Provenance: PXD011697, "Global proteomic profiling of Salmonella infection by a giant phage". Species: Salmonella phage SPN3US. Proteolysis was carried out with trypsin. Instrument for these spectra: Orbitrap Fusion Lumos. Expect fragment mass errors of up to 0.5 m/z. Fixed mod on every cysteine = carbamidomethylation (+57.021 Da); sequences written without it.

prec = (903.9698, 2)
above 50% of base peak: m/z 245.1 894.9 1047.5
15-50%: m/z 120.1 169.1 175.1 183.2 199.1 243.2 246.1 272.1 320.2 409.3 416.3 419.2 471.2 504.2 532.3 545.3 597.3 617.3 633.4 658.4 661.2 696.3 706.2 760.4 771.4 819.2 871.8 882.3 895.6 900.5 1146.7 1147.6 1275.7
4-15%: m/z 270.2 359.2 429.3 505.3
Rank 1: VGDM[+15.9949]IEVFEIIEIQR
Estimated confidence: very strong
Chemical formula: C80H131N19O26S
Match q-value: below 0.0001
Ions assigned: [(120.1, "imm F"), (175.1, "y1"), (272.1, "b3"), (416.3, "y3"), (419.2, "b4"), (504.2, "a5"), (532.3, "b5"), (545.3, "y4"), (633.4, "a6"), (658.4, "y5"), (661.2, "b6"), (760.4, "b7"), (771.4, "y6"), (894.9, "precursor-H2O^2"), (900.5, "y7"), (1047.5, "y8"), (1146.7, "y9"), (1147.6, "y9 isotope"), (1275.7, "y10")]